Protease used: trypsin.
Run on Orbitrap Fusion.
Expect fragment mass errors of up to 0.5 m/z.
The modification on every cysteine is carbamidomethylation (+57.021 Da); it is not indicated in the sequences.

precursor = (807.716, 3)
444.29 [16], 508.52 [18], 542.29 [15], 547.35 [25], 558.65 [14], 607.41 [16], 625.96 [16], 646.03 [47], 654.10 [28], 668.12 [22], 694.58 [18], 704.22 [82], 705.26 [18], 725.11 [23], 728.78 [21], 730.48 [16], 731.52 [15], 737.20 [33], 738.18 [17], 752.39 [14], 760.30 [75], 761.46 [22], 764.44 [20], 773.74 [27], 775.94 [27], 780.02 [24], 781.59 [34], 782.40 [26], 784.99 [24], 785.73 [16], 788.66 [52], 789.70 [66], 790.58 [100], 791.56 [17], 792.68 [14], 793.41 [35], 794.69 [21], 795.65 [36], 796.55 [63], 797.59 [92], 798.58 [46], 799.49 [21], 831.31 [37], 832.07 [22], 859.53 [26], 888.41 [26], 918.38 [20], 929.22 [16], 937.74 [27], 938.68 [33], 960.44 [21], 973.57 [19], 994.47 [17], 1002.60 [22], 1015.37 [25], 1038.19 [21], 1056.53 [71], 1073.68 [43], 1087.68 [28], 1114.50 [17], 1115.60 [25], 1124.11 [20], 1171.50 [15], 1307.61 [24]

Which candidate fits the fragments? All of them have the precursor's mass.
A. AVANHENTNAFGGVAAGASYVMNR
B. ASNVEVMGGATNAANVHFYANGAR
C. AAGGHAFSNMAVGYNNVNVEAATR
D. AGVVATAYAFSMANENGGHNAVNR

C = AAGGHAFSNMAVGYNNVNVEAATR. Totals of matched b and y ions: 3 for A, 6 for B, 24 for C and 3 for D.

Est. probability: 99%
Explained peaks:
y13 2+ 704.22
y7 760.30
b22 2+ 1073.68
b17 2+ 831.31
b16 2+ 781.59
y10 1087.68
y8 859.53
b18 2+ 888.41
y5 547.35
b11 1015.37
y12 1307.61
b15 2+ 725.11
b14 2+ 668.12
y7 iso1 761.46
b20 2+ 1002.60
b21 2+ 1038.19
b23 2+ 1124.11
y9 973.57
b11 2+ 508.52
b12 1114.50
y11 2+ 625.96
b13 1171.50